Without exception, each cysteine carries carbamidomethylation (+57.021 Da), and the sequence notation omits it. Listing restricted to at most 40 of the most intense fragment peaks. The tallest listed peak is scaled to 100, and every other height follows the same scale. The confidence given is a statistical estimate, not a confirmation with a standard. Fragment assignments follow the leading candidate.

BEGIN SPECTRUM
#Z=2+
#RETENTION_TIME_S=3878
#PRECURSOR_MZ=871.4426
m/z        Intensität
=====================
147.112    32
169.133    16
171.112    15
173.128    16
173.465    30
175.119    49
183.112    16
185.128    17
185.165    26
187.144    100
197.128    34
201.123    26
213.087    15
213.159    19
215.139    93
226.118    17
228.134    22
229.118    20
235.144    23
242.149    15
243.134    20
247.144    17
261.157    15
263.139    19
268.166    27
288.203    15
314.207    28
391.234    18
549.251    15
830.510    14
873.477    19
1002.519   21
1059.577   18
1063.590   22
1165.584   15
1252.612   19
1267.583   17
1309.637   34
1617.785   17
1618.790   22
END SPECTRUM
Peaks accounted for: VA internal (171.11), TV-CO internal (173.13), y1 (175.12), TV-H2O internal (183.11), AL internal (185.13), a2 (187.14), b2-H2O (197.13), TV internal (201.12), b2 (215.14), VAA internal (242.15), LE internal (243.13), b3-H2O (268.17), y8 (873.48), y9 (1002.52), y10 (1165.58), y11 (1252.61), y12 (1309.64)
Peptide candidates:
1. LTAFGSYENTVAALER, probability 70%
2. LTAFGSYENTVAAIER, probability 20%
Mass alone cannot separate the I and L versions.

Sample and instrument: The enzyme used for digestion was trypsin. Instrument: Orbitrap Fusion, HCD.